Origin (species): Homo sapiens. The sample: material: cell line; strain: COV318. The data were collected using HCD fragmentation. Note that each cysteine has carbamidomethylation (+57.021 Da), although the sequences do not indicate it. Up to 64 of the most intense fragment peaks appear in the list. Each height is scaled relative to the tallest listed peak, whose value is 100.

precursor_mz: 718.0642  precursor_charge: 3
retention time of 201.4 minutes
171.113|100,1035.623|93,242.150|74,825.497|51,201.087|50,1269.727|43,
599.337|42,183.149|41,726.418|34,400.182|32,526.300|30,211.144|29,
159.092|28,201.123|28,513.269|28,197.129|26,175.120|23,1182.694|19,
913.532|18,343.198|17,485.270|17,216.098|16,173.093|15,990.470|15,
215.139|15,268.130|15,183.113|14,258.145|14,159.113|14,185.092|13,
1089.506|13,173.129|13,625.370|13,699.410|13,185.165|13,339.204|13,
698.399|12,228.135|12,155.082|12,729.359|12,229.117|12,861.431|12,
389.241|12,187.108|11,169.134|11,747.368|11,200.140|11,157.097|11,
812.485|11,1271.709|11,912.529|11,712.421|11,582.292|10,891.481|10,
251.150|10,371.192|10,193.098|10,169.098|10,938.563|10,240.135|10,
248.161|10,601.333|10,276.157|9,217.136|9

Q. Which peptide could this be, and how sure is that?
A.
1. GLAEPSTNISFPLVTVHLEK (confidence 0.99)

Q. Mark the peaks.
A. b2 (171.113), b3 (242.150), y2-H2O (258.145), y2 (276.157), a4 (343.198), b4 (371.192), y3 (389.241), internal PSTN (400.182), internal PSTNI (513.269), y4 (526.300), y5 (625.370), y6 (726.418), y7 (825.497), y8 (938.563), y9 (1035.623), y10 (1182.694), y11 (1269.727)

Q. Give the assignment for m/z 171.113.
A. That peak, m/z 171.113, is b2: the first 2 residues (GL), charge 1+.

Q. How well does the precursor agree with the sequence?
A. That is an error of +6.1 ppm, since the calculated m/z is 718.0598.

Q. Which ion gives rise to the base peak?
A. For m/z 171.113, the assignment is b2: the first 2 residues (GL), charge 1+.